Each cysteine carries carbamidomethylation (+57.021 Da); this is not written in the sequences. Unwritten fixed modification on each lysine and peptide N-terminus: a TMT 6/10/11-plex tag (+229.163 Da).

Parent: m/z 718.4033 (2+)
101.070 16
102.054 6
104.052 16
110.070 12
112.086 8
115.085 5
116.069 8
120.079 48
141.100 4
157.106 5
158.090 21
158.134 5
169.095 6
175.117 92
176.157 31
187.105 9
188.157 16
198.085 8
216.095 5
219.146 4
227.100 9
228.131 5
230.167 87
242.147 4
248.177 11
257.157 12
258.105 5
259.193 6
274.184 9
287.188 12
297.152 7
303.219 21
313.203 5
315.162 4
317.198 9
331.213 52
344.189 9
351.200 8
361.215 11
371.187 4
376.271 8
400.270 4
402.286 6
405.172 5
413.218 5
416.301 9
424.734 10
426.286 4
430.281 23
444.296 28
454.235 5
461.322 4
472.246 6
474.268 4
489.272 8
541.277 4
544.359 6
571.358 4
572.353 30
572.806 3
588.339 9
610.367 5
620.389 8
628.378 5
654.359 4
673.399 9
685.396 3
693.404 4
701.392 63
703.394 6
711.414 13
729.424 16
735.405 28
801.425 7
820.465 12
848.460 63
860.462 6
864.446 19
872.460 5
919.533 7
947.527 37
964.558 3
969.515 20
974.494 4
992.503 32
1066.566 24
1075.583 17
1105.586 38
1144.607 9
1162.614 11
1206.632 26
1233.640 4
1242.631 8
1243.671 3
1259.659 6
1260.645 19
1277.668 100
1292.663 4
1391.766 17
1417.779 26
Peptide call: TLQEFVQSVR
Probability correct: 0.99
Lower-ranked matches: nothing close
Mods: only the fixed ones
Formula: C61[13C]4H107N16[15N]O19
Calculated mass: 1434.8034 Da
Precursor error: -7.9 ppm
Intensity explained: 61%
Bonds covered: 9 of 9
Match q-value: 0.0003
Protein: DBF4-type domain-containing protein (NEMVEDRAFT_v1g212050, A7SGR8)
Organism: Nematostella vectensis
Neutral mass: 1434.792 Da
Residues the ladder does not order: none
Ion assignments: immonium Q = 101.070; immonium E = 102.054; immonium R-NH3 = 112.086; immonium F = 120.079; y(1)-H2O = 157.106; y(1)-NH3 = 158.090; internal SV-H2O = 169.095; y(1) = 175.117; internal SV = 187.105; internal QS-H2O = 198.085; internal QS = 216.095; internal VQ = 228.131; cleaved tag = 230.167; internal LQ = 242.147; y(2)-NH3 = 257.157; internal QE = 258.105; y(2) = 274.184; internal VQS-H2O = 297.152; a(1) = 303.219; internal VQS = 315.162; b(1) = 331.213; y(3)-NH3 = 344.189; y(3) = 361.215; internal LQE = 371.187; internal QEF = 405.172; a(2) = 416.301; b(2)-H2O = 426.286; b(2) = 444.296; y(4)-NH3 = 472.246; y(4) = 489.272; a(3) = 544.359; b(3) = 572.353; y(5) = 588.339; a(4) = 673.399; b(4) = 701.392; y(6) = 735.405; a(5) = 820.465; b(5) = 848.460; y(7) = 864.446; a(6) = 919.533; b(6) = 947.527; y(8)-H2O = 974.494; y(8) = 992.503; b(7) = 1075.583; y(9) = 1105.586; b(8)-H2O = 1144.607; b(8) = 1162.614; b(9)-H2O = 1243.671

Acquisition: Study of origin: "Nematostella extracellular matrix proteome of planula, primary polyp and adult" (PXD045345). Species sampled: Nematostella vectensis. Recorded for this sample: material: decellularized mesoglea (extracellular matrix). Digestion enzyme: trypsin. Note that the instrument was Q Exactive.